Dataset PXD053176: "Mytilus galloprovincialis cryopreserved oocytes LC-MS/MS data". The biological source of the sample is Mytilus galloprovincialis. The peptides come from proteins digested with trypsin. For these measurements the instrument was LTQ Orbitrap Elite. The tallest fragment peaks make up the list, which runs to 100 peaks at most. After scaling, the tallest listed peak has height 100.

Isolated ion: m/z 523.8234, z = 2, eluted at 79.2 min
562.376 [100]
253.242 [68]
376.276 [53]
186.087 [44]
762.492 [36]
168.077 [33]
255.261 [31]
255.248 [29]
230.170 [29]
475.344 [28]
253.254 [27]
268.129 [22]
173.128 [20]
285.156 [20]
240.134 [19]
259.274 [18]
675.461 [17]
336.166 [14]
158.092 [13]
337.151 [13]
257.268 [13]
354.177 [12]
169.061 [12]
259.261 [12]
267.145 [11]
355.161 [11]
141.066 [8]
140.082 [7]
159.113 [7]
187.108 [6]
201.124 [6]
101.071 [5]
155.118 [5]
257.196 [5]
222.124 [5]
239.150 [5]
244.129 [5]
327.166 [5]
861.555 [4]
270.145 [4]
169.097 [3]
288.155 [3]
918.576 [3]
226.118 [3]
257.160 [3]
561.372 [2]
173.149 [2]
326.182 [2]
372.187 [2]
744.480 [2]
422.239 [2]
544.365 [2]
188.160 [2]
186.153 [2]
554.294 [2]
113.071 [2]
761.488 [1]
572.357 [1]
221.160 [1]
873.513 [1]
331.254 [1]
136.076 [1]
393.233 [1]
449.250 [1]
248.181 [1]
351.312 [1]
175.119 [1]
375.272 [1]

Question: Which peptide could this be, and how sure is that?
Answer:
1. QGVSISVK[TMT6plex] [99%]

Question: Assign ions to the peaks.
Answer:
- 101.071: a(1)
- 158.092: a(2)
- 159.113: int VS-CO
- 168.077: b(2)-H2O
- 169.061: b(2)-NH3
- 169.097: int VS-H2O
- 173.128: int SI-CO
- 186.087: b(2)
- 187.108: int VS
- 201.124: int SI
- 226.118: int GVS-H2O
- 230.170: whole tag
- 244.129: int GVS
- 257.160: a(3)
- 267.145: b(3)-H2O
- 268.129: b(3)-NH3
- 270.145: int SIS-H2O
- 285.156: b(3)
- 288.155: int SIS
- 354.177: b(4)-H2O
- 355.161: b(4)-NH3
- 372.187: b(4)
- 376.276: y(1)
- 475.344: y(2)
- 544.365: y(3)-H2O
- 554.294: b(6)-H2O
- 562.376: y(3)
- 675.461: y(4)
- 744.480: y(5)-H2O
- 762.492: y(5)
- 861.555: y(6)
- 918.576: y(7)

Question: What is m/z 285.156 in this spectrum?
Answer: Identity of m/z 285.156: b(3) - the first 3 residues (QGV), charge 1+.